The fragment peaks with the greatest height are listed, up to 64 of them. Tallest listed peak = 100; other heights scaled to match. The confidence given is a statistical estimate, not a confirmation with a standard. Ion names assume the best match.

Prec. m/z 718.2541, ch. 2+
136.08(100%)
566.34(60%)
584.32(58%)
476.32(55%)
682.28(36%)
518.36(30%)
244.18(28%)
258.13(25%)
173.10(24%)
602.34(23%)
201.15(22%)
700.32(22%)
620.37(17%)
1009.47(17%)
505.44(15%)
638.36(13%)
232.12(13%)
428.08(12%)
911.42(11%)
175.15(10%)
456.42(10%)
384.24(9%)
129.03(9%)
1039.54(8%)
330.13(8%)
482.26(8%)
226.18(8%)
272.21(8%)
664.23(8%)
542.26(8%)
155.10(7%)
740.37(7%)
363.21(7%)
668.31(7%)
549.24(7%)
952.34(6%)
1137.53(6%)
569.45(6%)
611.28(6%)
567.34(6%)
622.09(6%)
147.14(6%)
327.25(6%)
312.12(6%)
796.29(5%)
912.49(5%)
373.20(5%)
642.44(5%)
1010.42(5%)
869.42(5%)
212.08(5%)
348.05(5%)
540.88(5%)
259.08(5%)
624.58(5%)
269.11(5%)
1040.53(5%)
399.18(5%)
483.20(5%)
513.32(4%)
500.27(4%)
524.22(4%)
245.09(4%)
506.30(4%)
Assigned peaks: y1 (147.14), y2 (244.18), y4 (482.26), y5 (611.28), y6 (740.37), y7 (869.42), b2 (201.15), b3 (258.13), y1-H2O (129.03), y2-H2O (226.18), y3-H3PO4 (327.25), y4-H3PO4 (384.24), y5-H3PO4 (513.32), y6-H3PO4 (642.44), y8-H3PO4 (952.34), y9-H3PO4 (1009.47), y9-H3PO4^2 (505.44), y10-H3PO4^2 (540.88), y11-H3PO4 (1137.53), b6-H2O (549.24), a2 (173.10), a7 (668.31), y9-H3PO4 13C (1010.42)
Top candidate: AEGAGT(ph)EEEGT(ph)PK (very strong)
Chemical formula: C51H84N14O30P2
Theoretical neutral mass: 1434.4953 Da
Mass error: -1.2 ppm
Share of listed intensity explained: 28%
Bonds covered: 8 of 12
Protein's organism: Mus musculus
Residues whose order the peaks leave open: A1-E2, A4-T6, G10-T11

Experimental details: The sample originates from Mus musculus. Which instrument? Orbitrap Fusion Lumos. Fragment masses are of low resolution, good to about 0.5 m/z.